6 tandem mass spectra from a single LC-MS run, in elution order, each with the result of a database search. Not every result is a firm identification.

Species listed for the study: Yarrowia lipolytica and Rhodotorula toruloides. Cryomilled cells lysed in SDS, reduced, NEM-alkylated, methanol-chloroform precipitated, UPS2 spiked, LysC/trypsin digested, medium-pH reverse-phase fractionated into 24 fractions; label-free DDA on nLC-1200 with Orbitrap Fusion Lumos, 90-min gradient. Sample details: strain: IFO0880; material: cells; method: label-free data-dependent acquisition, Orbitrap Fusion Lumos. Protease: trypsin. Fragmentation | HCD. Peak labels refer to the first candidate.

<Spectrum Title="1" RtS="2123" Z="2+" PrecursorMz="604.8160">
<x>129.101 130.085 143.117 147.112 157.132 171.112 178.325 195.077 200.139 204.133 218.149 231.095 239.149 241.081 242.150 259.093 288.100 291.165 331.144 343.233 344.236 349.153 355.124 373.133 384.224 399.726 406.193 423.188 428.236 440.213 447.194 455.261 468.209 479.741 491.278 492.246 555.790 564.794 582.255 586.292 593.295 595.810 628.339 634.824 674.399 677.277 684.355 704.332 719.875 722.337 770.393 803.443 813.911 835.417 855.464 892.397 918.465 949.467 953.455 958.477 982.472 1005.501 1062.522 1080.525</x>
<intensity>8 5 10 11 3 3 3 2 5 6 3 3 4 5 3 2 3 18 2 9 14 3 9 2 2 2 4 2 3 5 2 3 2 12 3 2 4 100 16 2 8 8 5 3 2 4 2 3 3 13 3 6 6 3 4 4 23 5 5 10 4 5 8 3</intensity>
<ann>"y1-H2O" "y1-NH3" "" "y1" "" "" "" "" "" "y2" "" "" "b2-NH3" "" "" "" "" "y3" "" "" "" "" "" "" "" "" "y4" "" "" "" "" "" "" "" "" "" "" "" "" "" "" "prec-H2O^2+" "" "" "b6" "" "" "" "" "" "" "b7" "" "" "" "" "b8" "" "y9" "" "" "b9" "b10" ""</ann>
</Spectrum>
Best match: VRLGTFEDSGK
P(correct): 95%
Precursor mass error: -1.9 ppm
Cleavages seen: 6 of 10

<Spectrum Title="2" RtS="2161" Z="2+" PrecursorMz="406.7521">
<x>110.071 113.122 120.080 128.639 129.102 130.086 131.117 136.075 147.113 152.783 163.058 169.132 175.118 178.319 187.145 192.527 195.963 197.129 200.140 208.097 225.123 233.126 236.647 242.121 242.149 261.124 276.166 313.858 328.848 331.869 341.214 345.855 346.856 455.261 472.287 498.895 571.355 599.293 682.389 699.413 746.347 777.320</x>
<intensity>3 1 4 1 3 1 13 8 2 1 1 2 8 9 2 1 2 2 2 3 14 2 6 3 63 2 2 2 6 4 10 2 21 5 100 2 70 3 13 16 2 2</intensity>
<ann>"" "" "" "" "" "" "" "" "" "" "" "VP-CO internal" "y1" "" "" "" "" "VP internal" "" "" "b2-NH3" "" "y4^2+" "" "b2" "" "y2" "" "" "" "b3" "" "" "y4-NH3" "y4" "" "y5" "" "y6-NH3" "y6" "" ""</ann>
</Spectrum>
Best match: IQVPVTR
P(correct): 85%
Precursor mass error: -2.4 ppm
Cleavages seen: 5 of 6

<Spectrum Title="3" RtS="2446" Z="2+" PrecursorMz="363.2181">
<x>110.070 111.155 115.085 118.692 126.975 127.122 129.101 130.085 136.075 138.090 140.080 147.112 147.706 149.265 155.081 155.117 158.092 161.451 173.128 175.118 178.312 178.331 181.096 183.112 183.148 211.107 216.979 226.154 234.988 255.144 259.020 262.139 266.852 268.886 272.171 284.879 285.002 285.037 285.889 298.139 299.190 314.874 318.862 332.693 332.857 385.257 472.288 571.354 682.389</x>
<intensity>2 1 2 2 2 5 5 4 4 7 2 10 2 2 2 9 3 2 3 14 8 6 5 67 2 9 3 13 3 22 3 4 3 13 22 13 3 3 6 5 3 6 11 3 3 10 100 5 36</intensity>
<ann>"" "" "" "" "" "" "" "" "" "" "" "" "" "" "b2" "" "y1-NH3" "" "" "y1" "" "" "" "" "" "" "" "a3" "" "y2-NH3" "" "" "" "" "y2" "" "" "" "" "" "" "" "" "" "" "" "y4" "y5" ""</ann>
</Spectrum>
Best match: GPVLSPR
P(correct): 30%

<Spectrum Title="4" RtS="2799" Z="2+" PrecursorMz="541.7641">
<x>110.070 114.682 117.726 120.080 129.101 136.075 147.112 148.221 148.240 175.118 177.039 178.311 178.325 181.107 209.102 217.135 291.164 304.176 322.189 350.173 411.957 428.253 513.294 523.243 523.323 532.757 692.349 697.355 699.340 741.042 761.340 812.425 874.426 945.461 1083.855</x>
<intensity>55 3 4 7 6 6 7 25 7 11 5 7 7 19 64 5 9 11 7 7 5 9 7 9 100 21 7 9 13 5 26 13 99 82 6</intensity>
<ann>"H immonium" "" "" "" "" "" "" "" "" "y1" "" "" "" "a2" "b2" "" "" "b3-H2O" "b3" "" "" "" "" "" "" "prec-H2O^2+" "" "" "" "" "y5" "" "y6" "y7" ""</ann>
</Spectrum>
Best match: HALNMC(+125.05)LR
P(correct): 75%

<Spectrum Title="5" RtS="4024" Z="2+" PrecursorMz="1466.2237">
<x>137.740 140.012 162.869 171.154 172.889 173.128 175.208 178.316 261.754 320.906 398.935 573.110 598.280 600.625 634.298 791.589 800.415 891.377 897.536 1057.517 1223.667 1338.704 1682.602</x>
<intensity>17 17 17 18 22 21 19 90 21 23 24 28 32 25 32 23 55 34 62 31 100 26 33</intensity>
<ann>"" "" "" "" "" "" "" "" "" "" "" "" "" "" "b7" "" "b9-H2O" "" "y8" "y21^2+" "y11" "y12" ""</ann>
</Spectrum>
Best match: SSTSSALLAPSTSSSSAADPNDPQLVLEAK
P(correct): 60%

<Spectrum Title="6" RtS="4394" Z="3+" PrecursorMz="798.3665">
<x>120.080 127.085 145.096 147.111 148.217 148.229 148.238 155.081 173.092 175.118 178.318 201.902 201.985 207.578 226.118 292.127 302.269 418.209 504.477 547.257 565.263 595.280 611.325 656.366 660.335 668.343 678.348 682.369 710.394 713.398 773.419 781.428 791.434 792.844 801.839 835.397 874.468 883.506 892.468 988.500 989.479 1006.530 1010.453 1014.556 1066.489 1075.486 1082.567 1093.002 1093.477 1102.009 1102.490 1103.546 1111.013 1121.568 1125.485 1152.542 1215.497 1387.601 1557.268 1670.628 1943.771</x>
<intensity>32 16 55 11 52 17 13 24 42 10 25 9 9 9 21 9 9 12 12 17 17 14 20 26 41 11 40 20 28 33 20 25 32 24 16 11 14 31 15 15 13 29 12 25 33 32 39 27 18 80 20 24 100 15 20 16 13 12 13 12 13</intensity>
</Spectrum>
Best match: no reliable match